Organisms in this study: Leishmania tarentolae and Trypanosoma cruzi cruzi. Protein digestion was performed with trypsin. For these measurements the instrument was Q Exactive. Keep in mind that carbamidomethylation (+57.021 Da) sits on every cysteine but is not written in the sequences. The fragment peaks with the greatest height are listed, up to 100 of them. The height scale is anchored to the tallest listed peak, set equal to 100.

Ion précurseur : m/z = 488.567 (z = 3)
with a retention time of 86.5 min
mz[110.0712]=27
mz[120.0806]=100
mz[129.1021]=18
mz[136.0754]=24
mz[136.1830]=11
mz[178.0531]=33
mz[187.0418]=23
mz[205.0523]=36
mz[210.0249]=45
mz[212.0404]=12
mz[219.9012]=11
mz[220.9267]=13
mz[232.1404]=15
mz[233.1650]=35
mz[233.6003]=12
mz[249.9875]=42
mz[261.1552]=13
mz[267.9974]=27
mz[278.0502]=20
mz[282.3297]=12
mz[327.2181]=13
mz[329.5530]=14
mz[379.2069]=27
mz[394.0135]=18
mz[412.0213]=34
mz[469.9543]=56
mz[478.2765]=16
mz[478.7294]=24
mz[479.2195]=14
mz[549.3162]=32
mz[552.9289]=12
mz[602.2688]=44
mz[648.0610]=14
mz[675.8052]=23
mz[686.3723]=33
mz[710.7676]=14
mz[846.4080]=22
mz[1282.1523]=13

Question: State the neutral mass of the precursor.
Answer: From (m/z − 1.00728) × 3 we get 1462.679 Da.

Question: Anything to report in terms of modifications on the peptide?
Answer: No, there is none to report.

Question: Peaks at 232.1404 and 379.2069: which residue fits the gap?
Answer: Gap: 147.0665 | Match: phenylalanine (F) | Residue mass: 147.0684

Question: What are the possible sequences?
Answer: LFDNQCHAVFGR (0.99)

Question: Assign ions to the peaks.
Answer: 110.07 (imm. H) | 120.08 (imm. F) | 232.14 (y2) | 233.17 (a2) | 261.16 (b2) | 379.21 (y3) | 478.28 (y4) | 479.22 (y8-NH3++) | 549.32 (y5) | 602.27 (y10++) | 675.81 (y11++) | 686.37 (y6) | 846.41 (y7)

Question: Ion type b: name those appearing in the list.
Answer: b2.

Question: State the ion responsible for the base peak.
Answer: That's imm. F at m/z 120.0806, in other words the immonium ion of phenylalanine.